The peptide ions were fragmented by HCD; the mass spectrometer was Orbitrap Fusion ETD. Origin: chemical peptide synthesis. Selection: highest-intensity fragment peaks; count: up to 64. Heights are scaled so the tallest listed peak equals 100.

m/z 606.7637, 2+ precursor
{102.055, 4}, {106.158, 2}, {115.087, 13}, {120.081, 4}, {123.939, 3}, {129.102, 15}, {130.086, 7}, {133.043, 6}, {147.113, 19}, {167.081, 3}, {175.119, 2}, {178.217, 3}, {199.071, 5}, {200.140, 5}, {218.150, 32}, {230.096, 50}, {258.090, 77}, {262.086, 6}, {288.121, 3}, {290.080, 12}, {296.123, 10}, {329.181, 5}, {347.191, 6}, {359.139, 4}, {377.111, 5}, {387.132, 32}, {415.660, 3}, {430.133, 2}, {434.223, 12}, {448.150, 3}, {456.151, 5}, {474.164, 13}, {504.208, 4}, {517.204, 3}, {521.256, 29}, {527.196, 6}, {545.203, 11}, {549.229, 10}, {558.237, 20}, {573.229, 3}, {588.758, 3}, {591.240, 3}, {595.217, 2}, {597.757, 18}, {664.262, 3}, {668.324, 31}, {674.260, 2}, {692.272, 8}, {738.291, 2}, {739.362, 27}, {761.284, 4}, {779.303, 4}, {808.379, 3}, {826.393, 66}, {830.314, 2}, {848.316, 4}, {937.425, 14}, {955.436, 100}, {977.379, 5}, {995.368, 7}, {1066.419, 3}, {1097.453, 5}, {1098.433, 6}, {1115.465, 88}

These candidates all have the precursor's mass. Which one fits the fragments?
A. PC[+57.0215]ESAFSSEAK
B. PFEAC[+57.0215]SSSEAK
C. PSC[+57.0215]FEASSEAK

The answer is PC[+57.0215]ESAFSSEAK, option A. Match counts for b and y ions: 19 for A, 11 for B and 11 for C.

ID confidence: 0.99
Annotation: 102.055 imm(E), 120.081 imm(F), 129.102 y(1)-H2O, 130.086 y(1)-NH3, 133.043 imm(C(cam)), 147.113 y(1), 200.140 y(2)-H2O, 218.150 y(2), 230.096 a(2), 258.090 b(2), 262.086 internal C[+57.0215]E-CO, 288.121 internal ESA, 290.080 internal C[+57.0215]E, 329.181 y(3)-H2O, 347.191 y(3), 359.139 a(3), 377.111 internal C[+57.0215]ES, 387.132 b(3), 434.223 y(4), 448.150 internal C[+57.0215]ESA, 456.151 b(4)-H2O, 474.164 b(4), 517.204 a(5), 521.256 y(5), 527.196 b(5)-H2O, 545.203 b(5), 549.229 y(10)-H2O++, 558.237 y(10)++, 597.757 precursor-H2O++, 668.324 y(6), 674.260 b(6)-H2O, 692.272 b(6), 739.362 y(7), 761.284 b(7)-H2O, 779.303 b(7), 808.379 y(8)-H2O, 826.393 y(8), 848.316 b(8)-H2O, 937.425 y(9)-H2O, 955.436 y(9), 995.368 b(9), 1066.419 b(10), 1097.453 y(10)-H2O, 1098.433 y(10)-NH3, 1115.465 y(10)